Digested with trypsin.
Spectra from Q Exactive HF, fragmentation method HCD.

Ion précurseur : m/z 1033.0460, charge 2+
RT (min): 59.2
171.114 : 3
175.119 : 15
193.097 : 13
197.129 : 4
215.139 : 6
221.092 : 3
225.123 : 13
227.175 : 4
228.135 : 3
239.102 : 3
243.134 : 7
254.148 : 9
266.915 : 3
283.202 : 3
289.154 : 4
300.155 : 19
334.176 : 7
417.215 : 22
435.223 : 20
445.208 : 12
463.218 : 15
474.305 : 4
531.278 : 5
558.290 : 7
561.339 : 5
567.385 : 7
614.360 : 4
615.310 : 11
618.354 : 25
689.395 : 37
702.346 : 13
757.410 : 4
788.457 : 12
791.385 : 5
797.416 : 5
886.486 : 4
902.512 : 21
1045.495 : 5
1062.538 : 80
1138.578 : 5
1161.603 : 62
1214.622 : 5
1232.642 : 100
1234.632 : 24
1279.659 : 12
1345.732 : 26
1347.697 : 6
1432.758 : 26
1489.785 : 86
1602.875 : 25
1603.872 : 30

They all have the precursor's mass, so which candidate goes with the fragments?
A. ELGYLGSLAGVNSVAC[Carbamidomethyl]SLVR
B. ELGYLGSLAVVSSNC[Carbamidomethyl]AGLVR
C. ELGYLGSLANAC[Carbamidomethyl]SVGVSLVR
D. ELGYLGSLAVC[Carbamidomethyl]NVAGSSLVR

(D)
How many b and y ions match? 11 for A, 11 for B, 11 for C and 17 for D.

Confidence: very strong
Peak annotations: {"175.119": "y1", "474.305": "y4", "561.339": "y5", "618.354": "y6", "689.395": "y7", "788.457": "y8", "902.512": "y9", "1062.538": "y10", "1161.603": "y11", "1232.642": "y12", "1345.732": "y13", "1432.758": "y14", "1489.785": "y15", "1602.875": "y16", "243.134": "b2", "300.155": "b3", "463.218": "b4", "1214.622": "y12-H2O", "225.123": "b2-H2O", "445.208": "b4-H2O", "558.290": "b5-H2O", "615.310": "b6-H2O", "702.346": "b7-H2O", "215.139": "a2", "435.223": "a4", "171.114": "int LG", "193.097": "int GY-CO", "221.092": "int GY", "228.135": "int VAG", "334.176": "int LGY", "1603.872": "y16+i"}